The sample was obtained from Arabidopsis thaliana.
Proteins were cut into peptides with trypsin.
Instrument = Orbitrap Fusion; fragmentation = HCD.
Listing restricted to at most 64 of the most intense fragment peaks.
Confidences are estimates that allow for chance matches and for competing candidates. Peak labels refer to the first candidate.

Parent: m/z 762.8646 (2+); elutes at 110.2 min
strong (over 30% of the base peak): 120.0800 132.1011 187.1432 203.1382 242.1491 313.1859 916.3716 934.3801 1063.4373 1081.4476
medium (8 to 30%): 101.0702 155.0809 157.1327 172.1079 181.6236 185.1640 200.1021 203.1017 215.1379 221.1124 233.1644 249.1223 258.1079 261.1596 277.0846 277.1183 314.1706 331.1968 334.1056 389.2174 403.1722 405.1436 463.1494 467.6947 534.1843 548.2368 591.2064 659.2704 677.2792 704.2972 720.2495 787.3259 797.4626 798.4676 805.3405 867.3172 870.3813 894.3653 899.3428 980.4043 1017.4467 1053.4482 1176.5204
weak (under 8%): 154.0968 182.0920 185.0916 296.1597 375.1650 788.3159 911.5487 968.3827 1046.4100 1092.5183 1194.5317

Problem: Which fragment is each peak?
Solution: b8 = 934.3801, imm. F = 120.0800, b9 = 1081.4476, y2 = 203.1382, a2 = 187.1432, b9-H2O = 1063.4373, y1 = 132.1011, y3-H2O = 313.1859, internal LQ = 242.1491, b8-H2O = 916.3716, imm. Q = 101.0702, b7 = 805.3405, b2 = 215.1379, internal GEM(+15.99) = 334.1056, internal QA = 200.1021, y3 = 331.1968, b7-H2O = 787.3259, internal EM(+15.99) = 277.0846, internal GEM(+15.99)E = 463.1494, b10-H2O = 1176.5204, b6-H2O = 659.2704, internal M(+15.99)EQ = 405.1436, internal EQ = 258.1079, b8-CH4SO = 870.3813, b9-CH4SO = 1017.4467, b5 = 548.2368, b6 = 677.2792, internal EM(+15.99)EQ = 534.1843, internal FL-CO = 233.1644, internal EF = 277.1183, internal EF-CO = 249.1223, a9 = 1053.4482, internal FL = 261.1596, internal FLQ = 389.2174, y3-NH3 = 314.1706, internal QA-CO = 172.1079, b10 = 1194.5317, b7-NH3 = 788.3159

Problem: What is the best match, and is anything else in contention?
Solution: TIGEM(+15.99)EQEFLQAL
Confidence in the match: 0.99

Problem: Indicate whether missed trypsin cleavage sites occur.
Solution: Missed sites: 0.

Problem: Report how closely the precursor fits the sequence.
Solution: Theoretical m/z 762.8662; mass error -2.0 ppm.